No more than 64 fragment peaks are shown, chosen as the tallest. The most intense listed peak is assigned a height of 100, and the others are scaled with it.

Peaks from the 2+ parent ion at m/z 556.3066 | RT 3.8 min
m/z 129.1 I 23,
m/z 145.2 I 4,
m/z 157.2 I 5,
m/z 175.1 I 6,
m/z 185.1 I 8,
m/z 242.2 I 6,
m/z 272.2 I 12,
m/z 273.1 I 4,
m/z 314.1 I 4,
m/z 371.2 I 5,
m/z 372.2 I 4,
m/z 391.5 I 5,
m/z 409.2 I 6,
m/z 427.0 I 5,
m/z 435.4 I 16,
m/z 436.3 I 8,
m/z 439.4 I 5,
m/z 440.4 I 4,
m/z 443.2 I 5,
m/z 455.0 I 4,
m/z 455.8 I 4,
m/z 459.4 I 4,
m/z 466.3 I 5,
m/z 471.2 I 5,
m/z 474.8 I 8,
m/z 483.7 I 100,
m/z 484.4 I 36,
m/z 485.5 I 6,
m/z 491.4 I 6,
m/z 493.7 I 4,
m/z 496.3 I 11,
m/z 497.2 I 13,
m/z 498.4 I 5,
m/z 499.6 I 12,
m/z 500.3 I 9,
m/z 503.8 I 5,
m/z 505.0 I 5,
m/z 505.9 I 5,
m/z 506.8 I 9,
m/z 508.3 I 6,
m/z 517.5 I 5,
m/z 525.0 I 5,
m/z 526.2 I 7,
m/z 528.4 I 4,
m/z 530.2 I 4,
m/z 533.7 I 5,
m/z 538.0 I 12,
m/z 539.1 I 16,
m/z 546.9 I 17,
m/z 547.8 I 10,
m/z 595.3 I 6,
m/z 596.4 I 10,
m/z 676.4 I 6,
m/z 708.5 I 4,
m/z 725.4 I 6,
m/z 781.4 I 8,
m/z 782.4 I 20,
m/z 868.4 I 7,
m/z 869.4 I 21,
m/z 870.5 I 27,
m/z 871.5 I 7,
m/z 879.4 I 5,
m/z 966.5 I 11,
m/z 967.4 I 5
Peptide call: LKGHCQLGQK [0.90]
PTMs: none; Elemental formula: C47H82N16O13S; Calculated monoisotopic mass: 1110.5968 Da; Explained intensity: 30%; Cleavages seen: 4 of 9; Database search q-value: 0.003; Species: Homo sapiens; Measured neutral mass: 1110.599 Da
Peak identities: y1-18 = 129.1, b2 = 242.2, y3-18 = 314.1, b9(2+) = 483.7, b5 = 539.1, y6 = 676.4, y8 = 870.5, y8 13C = 871.5

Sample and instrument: The material is from Homo sapiens. Experimental condition: material: cerebrospinal fluid; clinical group: non-pregnant. The peptides come from proteins digested with trypsin. Instrument: Orbitrap Fusion Lumos, HCD. Fragment tolerance: 0.5 m/z.